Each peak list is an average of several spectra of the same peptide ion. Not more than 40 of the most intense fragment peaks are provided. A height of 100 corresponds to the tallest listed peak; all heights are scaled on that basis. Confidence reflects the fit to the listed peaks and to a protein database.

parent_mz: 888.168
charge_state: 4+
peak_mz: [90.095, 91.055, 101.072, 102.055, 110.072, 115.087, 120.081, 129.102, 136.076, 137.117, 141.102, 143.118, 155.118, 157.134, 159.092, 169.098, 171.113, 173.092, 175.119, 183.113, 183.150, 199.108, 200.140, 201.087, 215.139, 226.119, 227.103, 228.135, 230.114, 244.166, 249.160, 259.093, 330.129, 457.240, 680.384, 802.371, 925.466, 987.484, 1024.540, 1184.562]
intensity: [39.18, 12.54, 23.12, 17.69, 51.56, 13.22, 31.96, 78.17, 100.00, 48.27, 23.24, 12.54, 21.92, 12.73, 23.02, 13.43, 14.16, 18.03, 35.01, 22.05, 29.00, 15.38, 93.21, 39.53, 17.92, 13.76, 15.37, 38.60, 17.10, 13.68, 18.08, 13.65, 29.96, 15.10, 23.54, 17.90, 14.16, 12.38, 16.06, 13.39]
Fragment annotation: 175.119 -> y1 +R; 680.384 -> y6; 925.466 -> y9 +AAC; 1024.540 -> y10 +V; 1184.562 -> y11 +C(cam); 228.135 -> b2 +NI; 200.140 -> a2; 330.129 -> AEE internal; 101.072 -> immonium Q; 102.055 -> immonium E; 110.072 -> immonium H; 159.092 -> immonium W
Best candidate: NIAEEIPIWKEELC(cam)TQC(cam)NHC(cam)VAACPHSAIR - 60%

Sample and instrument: organism=Escherichia coli. Acquired with HCD fragmentation.